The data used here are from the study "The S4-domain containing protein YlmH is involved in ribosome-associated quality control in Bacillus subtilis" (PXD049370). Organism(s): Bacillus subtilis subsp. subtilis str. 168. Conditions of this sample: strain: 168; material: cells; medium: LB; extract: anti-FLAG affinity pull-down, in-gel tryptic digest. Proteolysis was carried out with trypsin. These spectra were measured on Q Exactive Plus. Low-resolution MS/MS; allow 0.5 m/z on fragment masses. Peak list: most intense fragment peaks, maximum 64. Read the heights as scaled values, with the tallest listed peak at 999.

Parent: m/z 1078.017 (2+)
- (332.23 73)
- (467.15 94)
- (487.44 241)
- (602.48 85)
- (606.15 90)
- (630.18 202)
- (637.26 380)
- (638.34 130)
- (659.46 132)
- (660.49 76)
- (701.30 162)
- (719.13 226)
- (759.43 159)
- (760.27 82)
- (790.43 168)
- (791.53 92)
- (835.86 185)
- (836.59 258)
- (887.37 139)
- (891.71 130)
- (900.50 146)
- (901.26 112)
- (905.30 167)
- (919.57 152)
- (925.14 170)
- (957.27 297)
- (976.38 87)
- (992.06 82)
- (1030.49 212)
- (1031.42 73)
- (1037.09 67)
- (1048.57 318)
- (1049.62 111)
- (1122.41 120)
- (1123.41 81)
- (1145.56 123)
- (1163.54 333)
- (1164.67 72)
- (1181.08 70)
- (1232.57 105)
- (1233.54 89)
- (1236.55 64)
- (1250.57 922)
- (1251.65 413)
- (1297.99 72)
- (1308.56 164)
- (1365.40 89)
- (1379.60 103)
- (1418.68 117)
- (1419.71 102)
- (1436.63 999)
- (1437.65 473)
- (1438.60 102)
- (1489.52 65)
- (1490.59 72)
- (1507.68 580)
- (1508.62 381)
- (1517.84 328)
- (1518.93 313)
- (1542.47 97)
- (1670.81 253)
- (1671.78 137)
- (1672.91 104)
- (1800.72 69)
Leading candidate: EIIEYAWSDEEMGDVLKK
Certainty: high, 99%
PTMs: none
Backbone bonds with an ion: 13 of 17
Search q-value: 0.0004
Protein match: DNA topoisomerase 4 subunit B (parE, Q59192)
Organism: Bacillus subtilis
Neutral mass: 2154.019 Da
Residues the ladder does not order: E1-I2, V15-K18
Peaks accounted for: 1436.63 (y12) | 1250.57 (y11) | 1507.68 (y13) | 1437.65 (y12 iso1) | 1251.65 (y11 iso1) | 1508.62 (y13 iso1) | 1163.54 (y10) | 1048.57 (y9) | 957.27 (y16++) | 1670.81 (y14) | 487.44 (y4) | 1030.49 (y9-H2O) | 630.18 (b5-H2O) | 835.86 (y14++) | 790.43 (y7) | 905.30 (b7) | 701.30 (b6-H2O) | 919.57 (y8) | 900.50 (y15++) | 887.37 (b7-H2O) | 1671.78 (y14 iso1) | 659.46 (y6) | 1145.56 (y10-H2O) | 1418.68 (y12-H2O) | 1049.62 (y9 iso1) | 1232.57 (y11-H2O) | 1419.71 (y12-H2O iso1) | 467.15 (b4-H2O) | 791.53 (y7 iso1) | 602.48 (y5) | 1490.59 (y13-NH3) | 1164.67 (y10 iso1) | 1236.55 (b10)